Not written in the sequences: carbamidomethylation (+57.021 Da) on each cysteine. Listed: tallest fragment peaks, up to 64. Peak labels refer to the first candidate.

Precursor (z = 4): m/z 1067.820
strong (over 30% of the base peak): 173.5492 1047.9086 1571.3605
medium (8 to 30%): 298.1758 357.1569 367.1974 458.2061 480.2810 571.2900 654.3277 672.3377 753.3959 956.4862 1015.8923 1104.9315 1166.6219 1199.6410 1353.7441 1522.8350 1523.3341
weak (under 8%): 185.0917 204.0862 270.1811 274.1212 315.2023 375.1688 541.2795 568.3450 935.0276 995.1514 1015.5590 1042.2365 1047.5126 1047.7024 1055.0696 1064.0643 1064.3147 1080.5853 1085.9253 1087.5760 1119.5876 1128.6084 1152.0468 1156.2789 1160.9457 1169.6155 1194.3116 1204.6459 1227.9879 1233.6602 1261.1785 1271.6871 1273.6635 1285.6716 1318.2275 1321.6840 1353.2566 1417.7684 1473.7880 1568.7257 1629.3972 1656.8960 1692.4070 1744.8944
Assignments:
m/z 185.0917: b2
m/z 270.1811: a3
m/z 274.1212: int. LC
m/z 298.1758: b3
m/z 357.1569: int. CLT-H2O
m/z 375.1688: int. CLT
m/z 458.2061: b4
m/z 571.2900: b5
m/z 654.3277: b6-H2O
m/z 672.3377: b6
m/z 753.3959: b7-H2O
m/z 956.4862: b9
m/z 1015.5590: y28 3+
m/z 1015.8923: y28 3+ 13C
m/z 1047.9086: y29 3+
m/z 1055.0696: y19 2+
m/z 1085.9253: y30 3+
m/z 1087.5760: y9
m/z 1104.9315: y31 3+
m/z 1119.5876: y20 2+
m/z 1128.6084: y32 3+
m/z 1166.6219: y33 3+
m/z 1169.6155: y10-NH3
m/z 1199.6410: y34 3+
m/z 1204.6459: y22 2+
m/z 1261.1785: y23 2+
m/z 1273.6635: y11
m/z 1417.7684: y26 2+
m/z 1473.7880: y13
m/z 1522.8350: y28 2+
m/z 1523.3341: y28 2+ 13C
m/z 1571.3605: y29 2+
m/z 1656.8960: y31 2+
m/z 1692.4070: y32 2+
m/z 1744.8944: y16
Plausible peptides: {"[+42.0106]-AALCLTVNAGNPPLEALLAVEHVKGDVSISVEEGKENLLR": "firm, 99%"}
Chemical formula: C186H311N51O61S
Calculated mass: 4267.2522 Da
Protein's organism: Mus musculus
Measured neutral mass: 4267.251 Da
Stretches of unproven order: A1-A2, P13-L14, E15-L17, A19-V20, H22-K24, G25-V27, S28-I29, S30-V31, E32-R40

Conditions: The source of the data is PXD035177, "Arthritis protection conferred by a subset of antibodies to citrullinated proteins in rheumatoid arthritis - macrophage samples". The sample comes from Mus musculus. Sample conditions: material: macrophage protein extract; treatment: LPS stimulation overnight; dose: 500 ng/ml LPS; extract: immunoprecipitation with biotinylated monoclonal antibody. Protein digestion was performed with trypsin. These are HCD spectra acquired on Orbitrap Fusion Lumos.